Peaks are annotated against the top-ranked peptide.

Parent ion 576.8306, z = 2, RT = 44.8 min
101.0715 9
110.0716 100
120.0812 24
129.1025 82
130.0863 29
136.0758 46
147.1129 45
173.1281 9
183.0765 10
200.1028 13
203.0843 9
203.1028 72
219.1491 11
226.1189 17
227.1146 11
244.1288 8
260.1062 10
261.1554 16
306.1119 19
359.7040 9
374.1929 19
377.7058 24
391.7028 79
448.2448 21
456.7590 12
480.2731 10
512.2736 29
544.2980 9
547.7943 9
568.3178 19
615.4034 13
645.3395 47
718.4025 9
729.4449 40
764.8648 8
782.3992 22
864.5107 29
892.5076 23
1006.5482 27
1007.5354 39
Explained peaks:
- 147.1129: y1
- 261.1554: y2
- 615.4034: b5
- 729.4449: b6
- 892.5076: b7
- 1006.5482: b8
- 129.1025: y1-H2O
- 130.0863: y1-NH3
- 244.1288: y2-NH3
- 219.1491: a2
- 864.5107: a7
- 568.3178: precursor-NH3²⁺
- 120.0812: imm F
- 136.0758: imm Y
Top hit: FVRLVNYNK 0.99
Calculated monoisotopic mass: 1151.6451 Da
Taxon: Mus musculus
Precursor neutral mass: 1151.647 Da

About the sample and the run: Organism of origin: Mus musculus. The sample: strain: C57BL/10J; extract: SDS lysate, MED FASP LysC and trypsin digest. The protein sample was treated with trypsin for digestion. Mass spectrometer Q Exactive HF, fragmentation HCD.